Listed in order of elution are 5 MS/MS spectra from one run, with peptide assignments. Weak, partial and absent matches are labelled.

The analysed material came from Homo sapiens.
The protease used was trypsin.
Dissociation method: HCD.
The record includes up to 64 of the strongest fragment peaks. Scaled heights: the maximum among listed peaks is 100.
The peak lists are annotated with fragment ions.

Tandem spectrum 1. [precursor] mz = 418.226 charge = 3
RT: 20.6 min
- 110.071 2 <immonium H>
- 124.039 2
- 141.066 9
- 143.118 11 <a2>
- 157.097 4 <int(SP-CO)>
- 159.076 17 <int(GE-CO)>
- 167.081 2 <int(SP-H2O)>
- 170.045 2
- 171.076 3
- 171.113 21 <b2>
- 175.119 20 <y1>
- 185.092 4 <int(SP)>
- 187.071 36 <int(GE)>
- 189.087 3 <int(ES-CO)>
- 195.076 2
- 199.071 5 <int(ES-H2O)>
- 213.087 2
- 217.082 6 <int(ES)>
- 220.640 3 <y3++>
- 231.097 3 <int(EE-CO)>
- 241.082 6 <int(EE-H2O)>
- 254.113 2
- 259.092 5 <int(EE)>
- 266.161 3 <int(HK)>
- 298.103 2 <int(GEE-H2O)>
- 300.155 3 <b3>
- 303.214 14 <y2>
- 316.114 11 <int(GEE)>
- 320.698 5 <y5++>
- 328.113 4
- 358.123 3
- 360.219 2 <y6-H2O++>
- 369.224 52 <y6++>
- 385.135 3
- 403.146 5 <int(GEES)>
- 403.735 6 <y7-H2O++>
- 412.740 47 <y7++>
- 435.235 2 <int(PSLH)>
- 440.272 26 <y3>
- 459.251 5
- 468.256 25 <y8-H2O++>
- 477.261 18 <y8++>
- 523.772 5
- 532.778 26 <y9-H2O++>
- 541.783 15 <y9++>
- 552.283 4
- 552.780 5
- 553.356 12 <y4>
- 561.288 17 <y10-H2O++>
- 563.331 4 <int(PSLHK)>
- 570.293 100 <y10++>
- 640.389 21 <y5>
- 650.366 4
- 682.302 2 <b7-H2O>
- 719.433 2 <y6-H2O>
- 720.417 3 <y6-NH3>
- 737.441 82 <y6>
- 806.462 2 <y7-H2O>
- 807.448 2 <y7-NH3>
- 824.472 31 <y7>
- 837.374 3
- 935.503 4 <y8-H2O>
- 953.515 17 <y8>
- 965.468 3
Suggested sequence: LGEESPSLHKR [99%]
Formula: C53H89N17O18; Backbone bonds with an ion: 10 of 10; Stretches of unproven order: none

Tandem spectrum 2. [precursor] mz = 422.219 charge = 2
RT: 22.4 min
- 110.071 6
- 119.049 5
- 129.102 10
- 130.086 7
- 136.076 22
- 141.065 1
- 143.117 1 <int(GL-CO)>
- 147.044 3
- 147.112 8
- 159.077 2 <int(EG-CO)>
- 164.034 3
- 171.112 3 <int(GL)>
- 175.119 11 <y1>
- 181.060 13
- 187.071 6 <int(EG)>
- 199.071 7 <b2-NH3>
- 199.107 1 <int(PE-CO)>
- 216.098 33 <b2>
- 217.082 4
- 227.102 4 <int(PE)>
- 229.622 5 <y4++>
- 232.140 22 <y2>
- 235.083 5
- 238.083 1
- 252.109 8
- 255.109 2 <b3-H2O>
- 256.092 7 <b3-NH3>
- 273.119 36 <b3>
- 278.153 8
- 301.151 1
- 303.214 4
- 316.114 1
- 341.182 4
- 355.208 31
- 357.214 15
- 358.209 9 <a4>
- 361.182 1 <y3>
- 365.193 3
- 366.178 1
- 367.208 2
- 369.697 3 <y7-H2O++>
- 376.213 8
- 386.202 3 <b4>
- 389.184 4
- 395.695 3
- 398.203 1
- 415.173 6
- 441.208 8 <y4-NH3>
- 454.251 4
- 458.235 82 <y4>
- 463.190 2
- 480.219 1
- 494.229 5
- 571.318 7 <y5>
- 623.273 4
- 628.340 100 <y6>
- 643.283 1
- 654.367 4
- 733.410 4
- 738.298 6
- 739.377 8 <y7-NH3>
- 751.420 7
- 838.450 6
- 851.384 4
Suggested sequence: SQGLPEGR [99%]
Formula: C34H58N12O13; Backbone bonds with an ion: 6 of 7; Stretches of unproven order: S1-Q2

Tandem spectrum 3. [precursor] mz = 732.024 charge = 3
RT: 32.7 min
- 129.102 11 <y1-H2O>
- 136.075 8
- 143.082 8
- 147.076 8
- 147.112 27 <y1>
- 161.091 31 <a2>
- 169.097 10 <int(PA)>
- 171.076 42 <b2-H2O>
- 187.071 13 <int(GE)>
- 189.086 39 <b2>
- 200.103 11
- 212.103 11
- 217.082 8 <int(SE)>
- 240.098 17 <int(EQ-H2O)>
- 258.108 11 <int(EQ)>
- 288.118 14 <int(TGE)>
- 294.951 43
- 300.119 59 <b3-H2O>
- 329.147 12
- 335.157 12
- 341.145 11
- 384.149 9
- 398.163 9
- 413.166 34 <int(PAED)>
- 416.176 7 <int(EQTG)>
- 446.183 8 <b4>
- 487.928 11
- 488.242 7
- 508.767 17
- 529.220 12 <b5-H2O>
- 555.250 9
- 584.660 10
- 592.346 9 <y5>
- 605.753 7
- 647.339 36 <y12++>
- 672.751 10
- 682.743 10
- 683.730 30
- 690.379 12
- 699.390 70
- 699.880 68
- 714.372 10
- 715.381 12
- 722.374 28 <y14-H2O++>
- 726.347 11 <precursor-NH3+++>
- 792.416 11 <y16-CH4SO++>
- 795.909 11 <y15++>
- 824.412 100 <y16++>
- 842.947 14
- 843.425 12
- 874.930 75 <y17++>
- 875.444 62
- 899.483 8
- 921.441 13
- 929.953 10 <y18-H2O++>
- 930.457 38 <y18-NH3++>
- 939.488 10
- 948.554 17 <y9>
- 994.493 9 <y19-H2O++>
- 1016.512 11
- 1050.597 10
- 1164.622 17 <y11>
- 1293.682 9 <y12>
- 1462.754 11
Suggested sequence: TSEQTGEPAEDTSGVIKM(ox)AVK [90%]
Formula: C90H152N24O37S; Backbone bonds with an ion: 9 of 20; Stretches of unproven order: T1-S2, E3-Q4, E7-A9, D11-T12, S13-I16, K17-V20

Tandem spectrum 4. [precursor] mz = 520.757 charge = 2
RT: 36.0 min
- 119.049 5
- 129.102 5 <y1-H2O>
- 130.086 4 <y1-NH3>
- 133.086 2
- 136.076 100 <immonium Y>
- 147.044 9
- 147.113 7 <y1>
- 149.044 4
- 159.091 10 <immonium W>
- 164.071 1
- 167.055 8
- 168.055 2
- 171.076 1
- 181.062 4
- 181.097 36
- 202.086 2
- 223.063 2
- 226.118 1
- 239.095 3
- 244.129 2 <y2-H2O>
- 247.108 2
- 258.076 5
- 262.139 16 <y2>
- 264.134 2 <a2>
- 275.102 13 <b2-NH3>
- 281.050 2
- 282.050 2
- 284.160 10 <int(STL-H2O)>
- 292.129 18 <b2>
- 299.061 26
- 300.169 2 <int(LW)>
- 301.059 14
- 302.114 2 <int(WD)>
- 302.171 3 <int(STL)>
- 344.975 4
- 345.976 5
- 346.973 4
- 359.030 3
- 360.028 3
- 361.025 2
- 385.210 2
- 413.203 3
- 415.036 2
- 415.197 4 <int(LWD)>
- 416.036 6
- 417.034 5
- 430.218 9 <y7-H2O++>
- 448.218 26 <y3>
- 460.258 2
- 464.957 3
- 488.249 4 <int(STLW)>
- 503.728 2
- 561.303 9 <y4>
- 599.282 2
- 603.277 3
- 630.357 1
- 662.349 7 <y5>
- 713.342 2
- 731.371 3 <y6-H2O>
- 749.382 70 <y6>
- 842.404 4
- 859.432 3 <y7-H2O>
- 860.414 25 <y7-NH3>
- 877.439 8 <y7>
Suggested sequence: YQSTLWDK [99%]
Formula: C48H69N11O15; Backbone bonds with an ion: 7 of 7; Stretches of unproven order: none

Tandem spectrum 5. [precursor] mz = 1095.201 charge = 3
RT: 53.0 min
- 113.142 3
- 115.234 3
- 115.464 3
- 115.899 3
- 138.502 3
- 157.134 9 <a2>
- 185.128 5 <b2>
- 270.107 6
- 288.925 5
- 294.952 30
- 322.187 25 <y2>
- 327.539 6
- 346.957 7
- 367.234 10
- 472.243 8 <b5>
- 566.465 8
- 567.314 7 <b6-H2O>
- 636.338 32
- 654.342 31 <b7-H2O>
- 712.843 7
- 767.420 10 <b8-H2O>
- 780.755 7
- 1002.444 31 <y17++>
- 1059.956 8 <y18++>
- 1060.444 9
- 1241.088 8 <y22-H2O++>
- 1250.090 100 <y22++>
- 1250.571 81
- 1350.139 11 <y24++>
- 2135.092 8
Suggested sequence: AIADTLSIPVIAN(deam)GGSHDHIQQYSDIEDFR [60%]